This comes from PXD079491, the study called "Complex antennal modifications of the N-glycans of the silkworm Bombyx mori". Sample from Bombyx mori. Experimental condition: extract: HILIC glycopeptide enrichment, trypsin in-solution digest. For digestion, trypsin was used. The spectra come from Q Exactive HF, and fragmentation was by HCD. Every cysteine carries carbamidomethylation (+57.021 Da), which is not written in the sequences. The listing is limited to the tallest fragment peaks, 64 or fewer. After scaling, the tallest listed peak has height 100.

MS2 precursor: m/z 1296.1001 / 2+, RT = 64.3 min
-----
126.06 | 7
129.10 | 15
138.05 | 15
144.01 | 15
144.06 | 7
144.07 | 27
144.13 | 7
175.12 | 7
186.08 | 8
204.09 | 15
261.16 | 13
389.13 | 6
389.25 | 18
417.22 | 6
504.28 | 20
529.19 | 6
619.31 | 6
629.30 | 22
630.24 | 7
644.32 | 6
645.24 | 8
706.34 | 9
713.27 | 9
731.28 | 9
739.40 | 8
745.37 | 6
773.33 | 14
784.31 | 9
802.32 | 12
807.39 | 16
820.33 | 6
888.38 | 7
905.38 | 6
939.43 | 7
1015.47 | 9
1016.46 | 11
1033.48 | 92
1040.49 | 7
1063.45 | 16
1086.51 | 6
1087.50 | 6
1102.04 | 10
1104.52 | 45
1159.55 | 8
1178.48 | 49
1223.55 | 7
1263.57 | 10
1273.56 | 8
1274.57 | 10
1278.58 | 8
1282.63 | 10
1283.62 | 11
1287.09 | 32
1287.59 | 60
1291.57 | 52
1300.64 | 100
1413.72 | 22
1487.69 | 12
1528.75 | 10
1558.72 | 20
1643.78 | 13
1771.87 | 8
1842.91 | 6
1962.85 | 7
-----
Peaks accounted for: 261.16 (y2) | 389.25 (y3) | 504.28 (y4) | 619.31 (y5) | 706.34 (y6) | 807.39 (y7) | 1033.48 (y9) | 1104.52 (y10) | 1300.64 (y12) | 1413.72 (y13) | 1528.75 (y14) | 1643.78 (y15) | 1771.87 (y16) | 1842.91 (y17) | 1102.04 (y21++) | 1159.55 (y22++) | 389.13 (b4) | 820.33 (b9) | 1063.45 (b11) | 1178.48 (b12) | 1291.57 (b13) | 1487.69 (b15) | 1558.72 (b16) | 129.10 (y1-H2O) | 1015.47 (y9-H2O) | 1016.46 (y9-NH3) | 1086.51 (y10-H2O) | 1087.50 (y10-NH3) | 1282.63 (y12-H2O) | 1283.62 (y12-NH3) | 529.19 (b6-H2O) | 630.24 (b7-H2O) | 731.28 (b8-H2O) | 802.32 (b9-H2O) | 1273.56 (b13-H2O) | 1263.57 (a13) | 1287.09 (parent-H2O++) | 1287.59 (parent-NH3++) | 645.24 (PETSDD internal) | 1274.57 (b13-H2O isotope)
ID: SADDSATTAKDDIPVAPETSDDKNK
Posterior probability: 99%
Modified residues: none; Molecular formula: C105H171N29O47; Explained intensity: 77%; Backbone bonds with an ion: 16 of 24; Source protein: Uncharacterized protein (778506, A0A8R2GCP9); Observed mass: 2590.186 Da